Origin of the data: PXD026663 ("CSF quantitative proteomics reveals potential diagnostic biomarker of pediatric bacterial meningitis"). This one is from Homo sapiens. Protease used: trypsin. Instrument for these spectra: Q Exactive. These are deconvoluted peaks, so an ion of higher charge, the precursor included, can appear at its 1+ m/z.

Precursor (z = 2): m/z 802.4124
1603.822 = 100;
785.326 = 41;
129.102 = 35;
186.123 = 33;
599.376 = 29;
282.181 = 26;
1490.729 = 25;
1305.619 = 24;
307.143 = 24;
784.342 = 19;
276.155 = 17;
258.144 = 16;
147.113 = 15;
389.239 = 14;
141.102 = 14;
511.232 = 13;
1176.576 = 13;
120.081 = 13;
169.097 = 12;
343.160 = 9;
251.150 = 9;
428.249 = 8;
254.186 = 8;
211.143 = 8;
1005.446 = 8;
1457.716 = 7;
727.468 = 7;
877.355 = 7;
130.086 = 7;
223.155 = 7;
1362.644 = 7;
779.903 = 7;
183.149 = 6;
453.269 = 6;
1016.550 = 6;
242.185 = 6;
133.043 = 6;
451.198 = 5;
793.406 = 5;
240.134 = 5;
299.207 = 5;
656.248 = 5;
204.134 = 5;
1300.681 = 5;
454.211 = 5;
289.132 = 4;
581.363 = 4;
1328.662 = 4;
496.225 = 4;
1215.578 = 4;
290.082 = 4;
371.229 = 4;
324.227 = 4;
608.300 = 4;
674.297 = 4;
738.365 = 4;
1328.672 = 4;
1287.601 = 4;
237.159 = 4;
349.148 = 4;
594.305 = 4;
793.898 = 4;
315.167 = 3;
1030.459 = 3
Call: LK[Carbamidomethyl]EC[Carbamidomethyl]C[Carbamidomethyl]EKPLLEK
Match probability: 0.55
Lower-ranked matches: [Carbamidomethyl]-LKEC[Carbamidomethyl]C[Carbamidomethyl]EKPLLEK, 0.15
These differ only in where the modification sits.
Fragment annotation (best match): 147.113 = y_1, 276.155 = y_2, 389.239 = y_3, 599.376 = y_5, 727.468 = y_6, 1016.550 = y_8, 1176.576 = y_9, 1305.619 = y_10, 1490.729 = y_11, 299.207 = b_2, 428.249 = b_3, 877.355 = b_6, 1005.446 = b_7, 1215.578 = b_9, 608.300 = b_9 2+, 1328.672 = b_10, 1457.716 = b_11, 129.102 = y_1-H2O, 130.086 = y_1-NH3, 258.144 = y_2-H2O, 371.229 = y_3-H2O, 581.363 = y_5-H2O, 1287.601 = y_10-H2O, 282.181 = b_2-NH3, 1300.681 = a_10, 793.406 = precursor-H2O 2+, 793.898 = precursor-NH3 2+, 1603.822 = precursor, 324.227 = int PLL, 453.269 = int PLLE, 133.043 = C(cam) immonium